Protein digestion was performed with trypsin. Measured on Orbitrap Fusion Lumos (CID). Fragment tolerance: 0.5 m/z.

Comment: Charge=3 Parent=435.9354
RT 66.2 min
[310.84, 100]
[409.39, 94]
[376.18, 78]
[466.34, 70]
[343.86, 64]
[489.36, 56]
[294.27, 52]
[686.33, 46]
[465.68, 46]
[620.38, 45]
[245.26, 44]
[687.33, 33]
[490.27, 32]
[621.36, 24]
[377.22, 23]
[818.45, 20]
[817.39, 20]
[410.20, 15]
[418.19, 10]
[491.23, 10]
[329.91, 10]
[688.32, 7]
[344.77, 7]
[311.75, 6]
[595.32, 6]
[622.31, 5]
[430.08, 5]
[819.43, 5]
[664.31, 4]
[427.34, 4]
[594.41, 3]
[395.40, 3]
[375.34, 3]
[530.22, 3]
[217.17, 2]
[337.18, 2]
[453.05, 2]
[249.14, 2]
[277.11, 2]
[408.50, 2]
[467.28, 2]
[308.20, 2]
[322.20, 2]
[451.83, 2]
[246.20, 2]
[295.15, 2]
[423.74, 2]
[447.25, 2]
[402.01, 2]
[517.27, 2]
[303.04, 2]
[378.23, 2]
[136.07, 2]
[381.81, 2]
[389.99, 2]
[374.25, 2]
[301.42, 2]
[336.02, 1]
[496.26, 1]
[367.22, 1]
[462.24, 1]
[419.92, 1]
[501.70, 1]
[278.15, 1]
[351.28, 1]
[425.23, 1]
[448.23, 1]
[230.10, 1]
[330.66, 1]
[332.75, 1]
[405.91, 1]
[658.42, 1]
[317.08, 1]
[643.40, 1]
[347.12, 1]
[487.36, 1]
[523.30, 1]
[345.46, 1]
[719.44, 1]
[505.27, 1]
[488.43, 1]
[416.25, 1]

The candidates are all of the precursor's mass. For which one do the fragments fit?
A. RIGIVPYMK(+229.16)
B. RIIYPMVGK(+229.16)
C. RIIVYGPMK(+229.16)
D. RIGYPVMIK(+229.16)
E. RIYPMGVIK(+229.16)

RIGYPVMIK(+229.16), choice D.

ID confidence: secure
Ions assigned: y1 = 376.18; y2 = 489.36; y3 = 620.38; y3^2 = 310.84; b5^2 = 294.27; b6 = 686.33; b6^2 = 343.86; b7 = 817.39; b7^2 = 409.39; b8^2 = 465.68; y1 iso1 = 377.22; y3 iso1 = 621.36